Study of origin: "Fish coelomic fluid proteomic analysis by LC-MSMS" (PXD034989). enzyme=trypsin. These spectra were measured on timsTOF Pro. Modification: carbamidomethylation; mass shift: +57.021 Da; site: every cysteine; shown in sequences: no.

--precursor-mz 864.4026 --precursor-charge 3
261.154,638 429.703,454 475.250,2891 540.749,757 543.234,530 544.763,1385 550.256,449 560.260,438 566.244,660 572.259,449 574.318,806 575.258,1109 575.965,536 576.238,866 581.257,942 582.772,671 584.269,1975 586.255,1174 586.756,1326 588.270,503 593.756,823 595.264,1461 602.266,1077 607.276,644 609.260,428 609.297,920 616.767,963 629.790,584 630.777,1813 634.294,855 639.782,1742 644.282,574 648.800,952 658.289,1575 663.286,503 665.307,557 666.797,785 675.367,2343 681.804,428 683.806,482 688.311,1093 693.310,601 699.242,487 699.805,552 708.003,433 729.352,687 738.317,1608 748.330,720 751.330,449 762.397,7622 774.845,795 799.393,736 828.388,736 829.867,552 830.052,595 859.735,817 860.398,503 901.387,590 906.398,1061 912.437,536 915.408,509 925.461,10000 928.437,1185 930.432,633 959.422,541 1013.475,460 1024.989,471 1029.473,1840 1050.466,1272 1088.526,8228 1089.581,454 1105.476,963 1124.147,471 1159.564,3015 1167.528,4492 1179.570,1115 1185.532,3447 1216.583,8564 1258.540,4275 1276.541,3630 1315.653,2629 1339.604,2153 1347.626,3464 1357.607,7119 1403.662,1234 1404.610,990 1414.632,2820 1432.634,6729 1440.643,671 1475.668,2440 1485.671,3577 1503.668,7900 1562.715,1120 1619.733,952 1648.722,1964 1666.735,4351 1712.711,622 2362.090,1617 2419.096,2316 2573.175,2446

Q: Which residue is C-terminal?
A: Lysine, K.

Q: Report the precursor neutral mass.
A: With 1.00728 as the proton mass, (m/z − 1.00728) × 3 = 2590.186 Da.

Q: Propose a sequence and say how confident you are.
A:
1) TAGPTDKQETCSVGAYYSTVDVNK [very high]

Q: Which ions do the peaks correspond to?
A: y2 261.154, y4 475.250, y5 574.318, y6 675.367, y7 762.397, y8 925.461, y9 1088.526, y9²⁺ 544.763, y10 1159.564, y11 1216.583, y12 1315.653, y14 1562.715, y18²⁺ 1024.989, y21 2362.090, y22 2419.096, b6 543.234, b8 799.393, b9 928.437, b10 1029.473, b11²⁺ 595.264, b12 1276.541, b13²⁺ 688.311, b14 1432.634, b15 1503.668, b16 1666.735, b17²⁺ 915.408, b11-H2O²⁺ 586.255, b12-H2O 1258.540, b13-H2O 1357.607, b14-H2O 1414.632, b15-H2O 1485.671, b16-H2O 1648.722, b17-H2O²⁺ 906.398, b20-NH3²⁺ 1050.466, a15 1475.668, b11-H2O²⁺ M+1 586.756

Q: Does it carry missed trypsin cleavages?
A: Yes, 1: after K7.